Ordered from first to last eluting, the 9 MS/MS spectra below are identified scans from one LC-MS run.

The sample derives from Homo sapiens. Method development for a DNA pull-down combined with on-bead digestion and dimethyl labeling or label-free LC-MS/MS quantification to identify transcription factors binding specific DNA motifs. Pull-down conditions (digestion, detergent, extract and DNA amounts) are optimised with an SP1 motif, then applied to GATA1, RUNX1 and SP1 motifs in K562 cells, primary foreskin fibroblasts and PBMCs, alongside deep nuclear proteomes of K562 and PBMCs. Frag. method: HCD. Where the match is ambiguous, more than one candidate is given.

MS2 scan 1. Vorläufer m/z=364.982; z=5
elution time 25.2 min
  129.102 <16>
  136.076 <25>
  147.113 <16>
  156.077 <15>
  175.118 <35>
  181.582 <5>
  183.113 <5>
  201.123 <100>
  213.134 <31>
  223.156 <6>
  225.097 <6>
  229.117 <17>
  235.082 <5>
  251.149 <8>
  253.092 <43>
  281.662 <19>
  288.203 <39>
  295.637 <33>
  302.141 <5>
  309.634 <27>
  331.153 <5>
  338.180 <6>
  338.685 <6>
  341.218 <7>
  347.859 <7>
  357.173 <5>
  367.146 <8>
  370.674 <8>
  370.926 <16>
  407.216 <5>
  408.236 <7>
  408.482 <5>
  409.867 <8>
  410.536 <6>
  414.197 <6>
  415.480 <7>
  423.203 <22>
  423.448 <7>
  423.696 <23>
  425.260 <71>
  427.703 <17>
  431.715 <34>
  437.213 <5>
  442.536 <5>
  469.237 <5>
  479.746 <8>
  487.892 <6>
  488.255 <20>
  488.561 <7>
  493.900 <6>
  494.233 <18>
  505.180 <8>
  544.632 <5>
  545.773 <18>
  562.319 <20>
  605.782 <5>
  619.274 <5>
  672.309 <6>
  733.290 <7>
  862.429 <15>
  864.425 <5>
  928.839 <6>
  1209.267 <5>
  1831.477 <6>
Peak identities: [(175.118, "y1"), (288.203, "y2"), (425.260, "y3"), (213.134, "y3²⁺"), (562.319, "y4"), (281.662, "y4²⁺"), (338.685, "y5²⁺"), (862.429, "y7"), (431.715, "y7²⁺"), (488.255, "y8²⁺"), (545.773, "y9²⁺"), (409.867, "y10³⁺"), (493.900, "y12³⁺"), (229.117, "b2"), (423.696, "b7²⁺"), (408.236, "y3-NH3"), (423.203, "y7-NH3²⁺"), (479.746, "y8-NH3²⁺"), (605.782, "y10-NH3²⁺"), (357.173, "b6-H2O²⁺"), (201.123, "a2"), (223.156, "internal LH-CO"), (225.097, "internal HN(deam)-CO"), (251.149, "internal LH"), (253.092, "internal HN(deam)"), (414.197, "internal LGEN"), (505.180, "internal HN(deam)HD")]
Possible sequences:
#1 IDLHN(deam)HDLGENHHLR (prob. 0.98)
Explained intensity: 63%; Protein match: Polypyrimidine tract-binding protein 1 (PTBP1, P26599)

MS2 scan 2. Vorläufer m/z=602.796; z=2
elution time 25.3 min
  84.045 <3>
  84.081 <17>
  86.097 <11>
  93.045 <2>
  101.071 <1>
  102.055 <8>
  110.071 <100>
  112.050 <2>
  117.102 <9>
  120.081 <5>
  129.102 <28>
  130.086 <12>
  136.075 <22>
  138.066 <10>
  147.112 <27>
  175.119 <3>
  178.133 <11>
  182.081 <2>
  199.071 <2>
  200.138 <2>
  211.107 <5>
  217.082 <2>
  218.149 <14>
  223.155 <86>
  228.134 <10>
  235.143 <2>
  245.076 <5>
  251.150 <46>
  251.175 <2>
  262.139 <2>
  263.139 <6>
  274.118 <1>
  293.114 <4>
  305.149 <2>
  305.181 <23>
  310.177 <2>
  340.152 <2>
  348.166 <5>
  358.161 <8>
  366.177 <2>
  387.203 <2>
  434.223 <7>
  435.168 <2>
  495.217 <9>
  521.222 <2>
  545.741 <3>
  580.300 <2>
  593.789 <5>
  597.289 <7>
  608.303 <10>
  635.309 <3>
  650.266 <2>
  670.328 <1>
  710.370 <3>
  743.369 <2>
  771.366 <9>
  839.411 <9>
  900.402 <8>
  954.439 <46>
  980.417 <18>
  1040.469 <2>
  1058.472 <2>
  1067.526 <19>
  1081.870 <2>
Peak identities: [(147.112, "y1"), (218.149, "y2"), (305.181, "y3"), (434.223, "y4"), (597.289, "y5"), (710.370, "y6"), (839.411, "y7"), (954.439, "y8"), (1067.526, "y9"), (251.150, "b2"), (366.177, "b3"), (495.217, "b4"), (608.303, "b5"), (771.366, "b6"), (900.402, "b7"), (1058.472, "b9"), (129.102, "y1-H2O"), (130.086, "y1-NH3"), (200.138, "y2-H2O"), (348.166, "b3-H2O"), (1040.469, "b9-H2O"), (223.155, "a2"), (743.369, "a6"), (593.789, "precursor-H2O²⁺"), (199.071, "internal ES-H2O"), (217.082, "internal ES"), (245.076, "internal DE"), (293.114, "internal YE"), (340.152, "internal IDE-H2O"), (358.161, "internal IDE"), (521.222, "internal DELY"), (84.045, "immonium E-H2O"), (84.081, "immonium K-NH3"), (86.097, "immonium L/I"), (102.055, "immonium E"), (110.071, "immonium H"), (136.075, "immonium Y")]
Possible sequences:
#1 HIDELYESAK (prob. 0.99)
Explained intensity: 84%; Protein match: Glutaminase kidney isoform, mitochondrial (GLS, O94925)

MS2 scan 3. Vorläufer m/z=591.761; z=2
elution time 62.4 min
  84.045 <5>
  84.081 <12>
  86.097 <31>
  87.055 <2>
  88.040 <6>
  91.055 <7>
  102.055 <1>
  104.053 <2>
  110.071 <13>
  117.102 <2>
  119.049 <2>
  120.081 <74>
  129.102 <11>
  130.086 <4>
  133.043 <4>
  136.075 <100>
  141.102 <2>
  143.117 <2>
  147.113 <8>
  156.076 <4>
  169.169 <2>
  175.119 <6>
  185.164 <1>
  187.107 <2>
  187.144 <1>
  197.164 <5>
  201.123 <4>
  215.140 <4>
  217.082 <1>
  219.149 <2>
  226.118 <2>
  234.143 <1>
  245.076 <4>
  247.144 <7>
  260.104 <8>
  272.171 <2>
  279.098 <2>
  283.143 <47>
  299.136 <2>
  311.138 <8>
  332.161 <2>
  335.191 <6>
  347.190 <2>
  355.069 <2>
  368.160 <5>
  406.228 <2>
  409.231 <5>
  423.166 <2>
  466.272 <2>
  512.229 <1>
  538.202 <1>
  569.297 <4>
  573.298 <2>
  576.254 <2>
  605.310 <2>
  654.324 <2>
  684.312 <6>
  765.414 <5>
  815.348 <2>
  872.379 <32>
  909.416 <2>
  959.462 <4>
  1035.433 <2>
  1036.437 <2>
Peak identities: [(147.113, "y1"), (234.143, "y2"), (335.191, "y3"), (406.228, "y4"), (569.297, "y5"), (684.312, "y6"), (815.348, "y7"), (872.379, "y8"), (1035.433, "y9"), (311.138, "b2"), (368.160, "b3"), (129.102, "y1-H2O"), (130.086, "y1-NH3"), (283.143, "a2"), (279.098, "internal DY"), (84.081, "immonium K-NH3"), (88.040, "immonium D"), (104.053, "immonium M"), (120.081, "immonium F"), (136.075, "immonium Y"), (1036.437, "y9 13C")]
Possible sequences:
#1 FYGMDYATSK (prob. 0.99)
Explained intensity: 67%; Protein match: Chitinase domain-containing protein 1 (CHID1, Q9BWS9)

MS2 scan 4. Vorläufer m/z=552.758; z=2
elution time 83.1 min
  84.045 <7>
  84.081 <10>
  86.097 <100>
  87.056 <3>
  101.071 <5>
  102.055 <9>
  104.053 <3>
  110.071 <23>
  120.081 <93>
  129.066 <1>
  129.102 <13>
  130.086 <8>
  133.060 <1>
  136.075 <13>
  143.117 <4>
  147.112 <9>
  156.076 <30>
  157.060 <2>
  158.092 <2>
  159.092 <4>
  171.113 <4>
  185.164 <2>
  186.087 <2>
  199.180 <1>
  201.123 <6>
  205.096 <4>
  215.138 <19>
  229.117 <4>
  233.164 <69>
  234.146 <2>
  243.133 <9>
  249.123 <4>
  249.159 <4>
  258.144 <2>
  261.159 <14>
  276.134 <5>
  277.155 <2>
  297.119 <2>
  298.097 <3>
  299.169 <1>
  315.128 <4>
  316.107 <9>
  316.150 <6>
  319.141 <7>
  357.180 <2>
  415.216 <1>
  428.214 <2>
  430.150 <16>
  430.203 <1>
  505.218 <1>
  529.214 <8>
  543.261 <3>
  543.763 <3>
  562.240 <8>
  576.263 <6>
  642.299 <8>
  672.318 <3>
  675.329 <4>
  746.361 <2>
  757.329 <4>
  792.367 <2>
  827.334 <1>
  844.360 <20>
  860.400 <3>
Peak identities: [(156.076, "y1"), (316.107, "y2"), (430.150, "y3"), (529.214, "y4"), (642.299, "y5"), (757.329, "y6"), (844.360, "y7"), (261.159, "b2"), (298.097, "y2-H2O"), (827.334, "y7-NH3"), (233.164, "a2"), (201.123, "internal LS"), (229.117, "internal DL"), (316.150, "internal LSD"), (415.216, "internal SDLV"), (86.097, "immonium L/I"), (87.056, "immonium N"), (110.071, "immonium H"), (120.081, "immonium F")]
Possible sequences:
#1 FLSDLVNC(cam)H (prob. 0.99)
Explained intensity: 67%; Protein match: Nuclear cap-binding protein subunit 1 (NCBP1, Q09161)

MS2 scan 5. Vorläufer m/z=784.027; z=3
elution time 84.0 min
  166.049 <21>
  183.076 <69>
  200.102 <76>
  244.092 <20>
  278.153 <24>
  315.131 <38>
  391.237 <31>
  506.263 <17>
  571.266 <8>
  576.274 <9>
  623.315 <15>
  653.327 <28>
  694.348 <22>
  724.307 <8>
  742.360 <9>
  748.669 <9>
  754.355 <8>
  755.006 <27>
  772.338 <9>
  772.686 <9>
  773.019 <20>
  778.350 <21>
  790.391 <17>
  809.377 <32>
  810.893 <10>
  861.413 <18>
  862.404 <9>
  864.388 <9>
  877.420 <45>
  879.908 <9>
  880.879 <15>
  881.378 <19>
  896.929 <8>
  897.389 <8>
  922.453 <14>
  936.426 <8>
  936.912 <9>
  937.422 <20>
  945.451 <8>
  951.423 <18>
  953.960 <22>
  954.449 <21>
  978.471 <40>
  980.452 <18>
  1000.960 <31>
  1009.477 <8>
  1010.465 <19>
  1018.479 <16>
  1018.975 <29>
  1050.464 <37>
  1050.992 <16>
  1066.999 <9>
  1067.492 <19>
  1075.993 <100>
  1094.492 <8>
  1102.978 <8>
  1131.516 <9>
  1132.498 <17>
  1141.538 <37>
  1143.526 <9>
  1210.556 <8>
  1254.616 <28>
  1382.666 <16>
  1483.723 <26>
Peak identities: [(278.153, "y2"), (391.237, "y3"), (506.263, "y4"), (653.327, "y5"), (790.391, "y6"), (877.420, "y7"), (978.471, "y8"), (1141.538, "y9"), (571.266, "y9²⁺"), (1254.616, "y10"), (1382.666, "y11"), (1483.723, "y12"), (742.360, "y12²⁺"), (810.893, "y13²⁺"), (861.413, "y14²⁺"), (896.929, "y15²⁺"), (953.960, "y16²⁺"), (1018.479, "y17²⁺"), (1075.993, "y18²⁺"), (200.102, "b2"), (315.131, "b3"), (945.451, "y16-NH3²⁺"), (1009.477, "y17-H2O²⁺"), (1131.516, "y19-NH3²⁺"), (183.076, "b2-NH3"), (772.338, "b14-NH3²⁺"), (778.350, "precursor-NH3³⁺"), (244.092, "internal QD"), (1018.975, "y17²⁺ 13C")]
Possible sequences:
#1 AQDENATHTQLYTSHFDLMK (prob. 0.99)
Explained intensity: 59%; Protein match: E1A-binding protein p400 (EP400, Q96L91)

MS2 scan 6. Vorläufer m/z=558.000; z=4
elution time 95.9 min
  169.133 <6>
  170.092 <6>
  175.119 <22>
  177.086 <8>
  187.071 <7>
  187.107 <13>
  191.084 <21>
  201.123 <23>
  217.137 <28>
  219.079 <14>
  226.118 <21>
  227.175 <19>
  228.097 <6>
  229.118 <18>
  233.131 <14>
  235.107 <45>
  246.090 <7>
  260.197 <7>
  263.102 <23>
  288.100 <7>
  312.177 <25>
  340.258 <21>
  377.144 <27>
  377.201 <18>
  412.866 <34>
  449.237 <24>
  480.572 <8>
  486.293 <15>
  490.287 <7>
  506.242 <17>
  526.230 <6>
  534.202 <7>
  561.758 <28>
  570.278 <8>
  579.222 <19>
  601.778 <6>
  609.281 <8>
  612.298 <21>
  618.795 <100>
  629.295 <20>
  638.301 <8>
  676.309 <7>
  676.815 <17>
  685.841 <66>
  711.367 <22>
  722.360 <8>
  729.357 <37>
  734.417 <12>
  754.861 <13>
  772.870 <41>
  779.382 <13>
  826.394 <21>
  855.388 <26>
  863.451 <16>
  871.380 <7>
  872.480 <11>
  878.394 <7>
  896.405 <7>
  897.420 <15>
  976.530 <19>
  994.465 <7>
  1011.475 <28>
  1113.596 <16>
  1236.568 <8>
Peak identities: [(175.119, "y1"), (312.177, "y2"), (449.237, "y3"), (612.298, "y4"), (711.367, "y5"), (826.394, "y6"), (1011.475, "y8"), (506.242, "y8²⁺"), (618.795, "y10²⁺"), (412.866, "y10³⁺"), (676.309, "y11²⁺"), (263.102, "b2"), (377.144, "b3"), (579.222, "b5"), (561.758, "y9-NH3²⁺"), (235.107, "a2"), (187.071, "internal AD"), (201.123, "internal DI-CO"), (226.118, "internal PQ"), (229.118, "internal DI"), (246.090, "internal NM")]
Possible sequences:
#1 DFNMAADIDPQNADVYHHR (prob. 0.99)
Explained intensity: 46%; Protein match: Mitochondrial import receptor subunit TOM70 (TOMM70, O94826)

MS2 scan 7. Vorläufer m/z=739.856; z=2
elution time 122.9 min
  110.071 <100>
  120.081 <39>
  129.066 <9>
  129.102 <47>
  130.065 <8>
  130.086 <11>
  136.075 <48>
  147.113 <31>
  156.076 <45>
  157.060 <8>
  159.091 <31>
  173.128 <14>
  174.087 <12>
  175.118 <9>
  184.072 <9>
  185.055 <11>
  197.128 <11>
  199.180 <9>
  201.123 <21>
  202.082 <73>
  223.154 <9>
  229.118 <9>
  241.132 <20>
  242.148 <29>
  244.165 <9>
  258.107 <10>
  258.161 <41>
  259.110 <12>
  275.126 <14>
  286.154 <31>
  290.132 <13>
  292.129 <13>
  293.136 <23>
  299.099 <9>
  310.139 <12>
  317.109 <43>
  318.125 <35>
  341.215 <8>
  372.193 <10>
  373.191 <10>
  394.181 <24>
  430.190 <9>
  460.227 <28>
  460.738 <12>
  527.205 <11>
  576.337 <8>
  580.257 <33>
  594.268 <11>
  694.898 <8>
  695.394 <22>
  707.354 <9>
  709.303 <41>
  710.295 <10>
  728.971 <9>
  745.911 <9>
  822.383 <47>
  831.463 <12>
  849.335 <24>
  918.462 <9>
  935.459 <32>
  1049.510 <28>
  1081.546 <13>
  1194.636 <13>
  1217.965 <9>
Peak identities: [(156.076, "y1"), (293.136, "y2"), (394.181, "y3"), (580.257, "y4"), (709.303, "y5"), (822.383, "y6"), (935.459, "y7"), (1049.510, "y8"), (202.082, "b2"), (317.109, "b3"), (430.190, "b4"), (275.126, "y2-H2O"), (184.072, "b2-H2O"), (185.055, "b2-NH3"), (299.099, "b3-H2O"), (527.205, "b5-NH3"), (174.087, "a2"), (201.123, "internal DL-CO"), (229.118, "internal DL"), (341.215, "internal LNL"), (110.071, "immonium H"), (159.091, "immonium W")]
Possible sequences:
#1 NSDLNLLEWTHH (prob. 0.99)
Explained intensity: 47%; Protein match: Sentrin-specific protease 2 (SENP2, Q9HC62)

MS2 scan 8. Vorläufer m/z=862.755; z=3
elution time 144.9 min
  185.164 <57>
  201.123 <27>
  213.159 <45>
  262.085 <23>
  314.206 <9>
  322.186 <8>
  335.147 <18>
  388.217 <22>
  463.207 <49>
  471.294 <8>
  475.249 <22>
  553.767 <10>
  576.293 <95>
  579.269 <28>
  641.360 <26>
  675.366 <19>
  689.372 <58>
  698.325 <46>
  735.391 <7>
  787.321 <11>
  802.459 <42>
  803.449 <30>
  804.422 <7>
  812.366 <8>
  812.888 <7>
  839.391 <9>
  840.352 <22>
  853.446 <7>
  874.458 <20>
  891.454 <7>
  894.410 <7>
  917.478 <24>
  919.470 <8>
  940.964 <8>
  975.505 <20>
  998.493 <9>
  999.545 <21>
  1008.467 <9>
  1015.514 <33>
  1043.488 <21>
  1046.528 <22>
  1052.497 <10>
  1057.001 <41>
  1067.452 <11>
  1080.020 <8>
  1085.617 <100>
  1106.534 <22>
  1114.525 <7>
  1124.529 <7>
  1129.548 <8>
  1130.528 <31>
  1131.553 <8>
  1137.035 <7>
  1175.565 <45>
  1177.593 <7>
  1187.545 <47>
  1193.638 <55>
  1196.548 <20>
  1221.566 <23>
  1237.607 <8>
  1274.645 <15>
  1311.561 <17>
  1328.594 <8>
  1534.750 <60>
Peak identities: [(335.147, "y2"), (463.207, "y3"), (576.293, "y4"), (689.372, "y5"), (802.459, "y6"), (917.478, "y7"), (1046.528, "y8"), (1175.565, "y9"), (1274.645, "y10"), (1534.750, "y12"), (1057.001, "y17²⁺"), (1137.035, "y18²⁺"), (1187.545, "y19²⁺"), (213.159, "b2"), (314.206, "b3"), (1052.497, "b9"), (1131.553, "b10-H2O"), (185.164, "a2"), (201.123, "internal VT"), (262.085, "internal TC(cam)"), (579.269, "internal PIC(cam)HA")]
Possible sequences:
#1 LVTC(cam)PIC(cam)HAPYVEEDLLIQC(cam)R (prob. 0.99)
Explained intensity: 49%; Protein match: Histone-lysine N-methyltransferase 2D (KMT2D, O14686)

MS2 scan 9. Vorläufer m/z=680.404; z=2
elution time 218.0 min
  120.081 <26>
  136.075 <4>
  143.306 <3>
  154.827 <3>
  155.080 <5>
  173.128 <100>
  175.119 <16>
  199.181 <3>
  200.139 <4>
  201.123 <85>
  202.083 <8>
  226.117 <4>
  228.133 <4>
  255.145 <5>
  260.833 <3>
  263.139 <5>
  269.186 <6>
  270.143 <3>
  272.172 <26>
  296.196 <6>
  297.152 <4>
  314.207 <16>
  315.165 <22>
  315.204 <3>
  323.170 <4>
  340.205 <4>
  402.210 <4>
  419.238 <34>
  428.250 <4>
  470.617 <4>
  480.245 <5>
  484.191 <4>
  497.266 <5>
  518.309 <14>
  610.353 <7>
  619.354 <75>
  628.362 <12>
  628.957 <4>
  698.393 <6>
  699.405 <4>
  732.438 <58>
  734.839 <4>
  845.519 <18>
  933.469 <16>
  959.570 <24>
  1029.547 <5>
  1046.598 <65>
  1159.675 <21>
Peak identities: [(175.119, "y1"), (272.172, "y2"), (419.238, "y3"), (518.309, "y4"), (619.354, "y5"), (732.438, "y6"), (845.519, "y7"), (959.570, "y8"), (1046.598, "y9"), (1159.675, "y10"), (201.123, "b2"), (314.207, "b3"), (628.362, "b6"), (255.145, "y2-NH3"), (402.210, "y3-NH3"), (296.196, "b3-H2O"), (497.266, "b5-H2O"), (610.353, "b6-H2O"), (173.128, "a2"), (200.139, "internal NL-CO"), (202.083, "internal SN"), (228.133, "internal NL"), (297.152, "internal ISN-H2O"), (315.165, "internal ISN"), (428.250, "internal IISN"), (120.081, "immonium F")]
Possible sequences:
#1 SIISNLITVFPR (prob. 0.99)
Explained intensity: 87%; Protein match: Exportin-4 (XPO4, Q9C0E2)